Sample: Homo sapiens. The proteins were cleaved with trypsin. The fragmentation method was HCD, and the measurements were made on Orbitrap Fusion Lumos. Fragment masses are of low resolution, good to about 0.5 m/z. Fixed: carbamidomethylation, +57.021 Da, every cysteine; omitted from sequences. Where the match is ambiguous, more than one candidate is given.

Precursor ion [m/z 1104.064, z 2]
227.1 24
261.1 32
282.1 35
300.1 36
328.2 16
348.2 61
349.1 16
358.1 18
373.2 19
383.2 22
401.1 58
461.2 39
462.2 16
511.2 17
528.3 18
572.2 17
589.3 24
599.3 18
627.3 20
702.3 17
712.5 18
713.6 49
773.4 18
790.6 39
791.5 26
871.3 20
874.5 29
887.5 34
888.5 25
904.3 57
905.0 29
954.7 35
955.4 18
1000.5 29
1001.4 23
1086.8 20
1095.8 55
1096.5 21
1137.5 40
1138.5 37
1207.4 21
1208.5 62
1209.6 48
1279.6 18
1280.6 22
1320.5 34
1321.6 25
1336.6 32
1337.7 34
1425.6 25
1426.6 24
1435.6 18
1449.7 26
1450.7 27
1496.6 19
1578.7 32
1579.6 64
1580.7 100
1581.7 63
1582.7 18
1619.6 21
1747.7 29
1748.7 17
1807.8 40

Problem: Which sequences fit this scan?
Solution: PSDTPEMLQAHINALQISNK (prob. 99%)

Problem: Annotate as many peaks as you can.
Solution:
y2	261.1
b3-H2O	282.1
b3	300.1
y3	348.2
a4	373.2
b4-H2O	383.2
b4	401.1
y4	461.2
y4 iso1	462.2
y5-NH3	572.2
y5	589.3
a6	599.3
b6	627.3
y6	702.3
y7	773.4
b8	871.3
y8	887.5
y8 iso1	888.5
y16 2+	904.3
y17 2+	954.7
y9	1000.5
y9 iso1	1001.4
y10	1137.5
b11	1207.4
y11	1208.5
y11 iso1	1209.6
b12	1320.5
b12 iso1	1321.6
y12	1336.6
y13	1449.7
y13 iso1	1450.7
y14	1580.7
y14 iso1	1581.7

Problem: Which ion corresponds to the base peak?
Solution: m/z 1580.7: y14, the last 14 residues (MLQAHINALQISNK), charge 1+.

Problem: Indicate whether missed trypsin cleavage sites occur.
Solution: None.